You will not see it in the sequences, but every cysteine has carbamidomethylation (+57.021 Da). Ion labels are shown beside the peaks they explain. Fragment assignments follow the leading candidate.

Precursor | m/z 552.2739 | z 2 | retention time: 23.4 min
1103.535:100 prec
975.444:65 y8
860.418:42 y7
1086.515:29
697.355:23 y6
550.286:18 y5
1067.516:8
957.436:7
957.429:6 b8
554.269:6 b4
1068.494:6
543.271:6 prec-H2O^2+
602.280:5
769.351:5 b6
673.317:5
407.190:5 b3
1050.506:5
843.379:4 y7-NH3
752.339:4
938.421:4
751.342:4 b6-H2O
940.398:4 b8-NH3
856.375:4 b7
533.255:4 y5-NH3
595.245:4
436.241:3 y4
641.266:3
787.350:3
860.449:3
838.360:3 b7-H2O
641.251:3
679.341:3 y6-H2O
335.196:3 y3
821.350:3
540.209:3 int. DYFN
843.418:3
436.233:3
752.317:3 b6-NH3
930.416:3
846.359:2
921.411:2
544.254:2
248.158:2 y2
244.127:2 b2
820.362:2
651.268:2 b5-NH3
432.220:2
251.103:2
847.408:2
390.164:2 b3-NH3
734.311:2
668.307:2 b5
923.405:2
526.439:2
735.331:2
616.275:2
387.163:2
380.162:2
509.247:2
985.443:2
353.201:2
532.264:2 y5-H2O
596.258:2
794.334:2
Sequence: KDYFNTSTK (prob. 99%)
Modifications: none
Explained intensity: 70%
Order not fixed by the main ion series: none

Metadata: Origin (species): Chryseobacterium nematophagum. Sample details: material: culture supernatant (secreted proteins); genotype: wild type; time: overnight culture; extract: TCA precipitation. The protease used was trypsin. The experiment used timsTOF HT as its mass spectrometer.